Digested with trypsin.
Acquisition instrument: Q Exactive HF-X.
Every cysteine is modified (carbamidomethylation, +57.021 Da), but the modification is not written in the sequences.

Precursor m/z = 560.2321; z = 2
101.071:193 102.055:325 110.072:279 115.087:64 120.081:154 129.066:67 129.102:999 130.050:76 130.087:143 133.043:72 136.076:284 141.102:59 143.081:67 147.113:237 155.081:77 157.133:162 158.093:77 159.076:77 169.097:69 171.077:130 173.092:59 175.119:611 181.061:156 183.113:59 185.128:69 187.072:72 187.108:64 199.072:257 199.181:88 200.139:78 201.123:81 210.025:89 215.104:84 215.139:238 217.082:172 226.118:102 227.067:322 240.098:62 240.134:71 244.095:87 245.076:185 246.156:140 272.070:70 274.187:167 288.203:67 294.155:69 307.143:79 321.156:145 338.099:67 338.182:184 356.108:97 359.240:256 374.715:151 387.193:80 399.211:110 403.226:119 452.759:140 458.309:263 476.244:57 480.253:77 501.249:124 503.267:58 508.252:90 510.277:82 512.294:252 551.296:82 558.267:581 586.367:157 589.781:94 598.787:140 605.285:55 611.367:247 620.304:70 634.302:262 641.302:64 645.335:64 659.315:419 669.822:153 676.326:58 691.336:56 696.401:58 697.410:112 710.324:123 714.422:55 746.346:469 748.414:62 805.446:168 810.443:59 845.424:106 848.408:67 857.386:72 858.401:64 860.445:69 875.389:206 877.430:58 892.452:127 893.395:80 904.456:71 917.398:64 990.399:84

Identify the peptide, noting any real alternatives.
EDESTGYYR, firm

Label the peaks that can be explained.
a1 = 102.06, imm. Y = 136.08, y1-NH3 = 158.09, y1 = 175.12, a2 = 217.08, b2-H2O = 227.07, b2 = 245.08, y2-NH3 = 321.16, y2 = 338.18, b3-H2O = 356.11, y3 = 501.25, y4 = 558.27, y5-H2O = 641.30, y5 = 659.32, y6 = 746.35, y7-H2O = 857.39, y7 = 875.39

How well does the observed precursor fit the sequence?
Calculated m/z: 560.2331; error: -1.8 ppm.

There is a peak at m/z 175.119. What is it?
The peak at m/z 175.119 is the ion y1, which here means the last residue (R), charge 1+.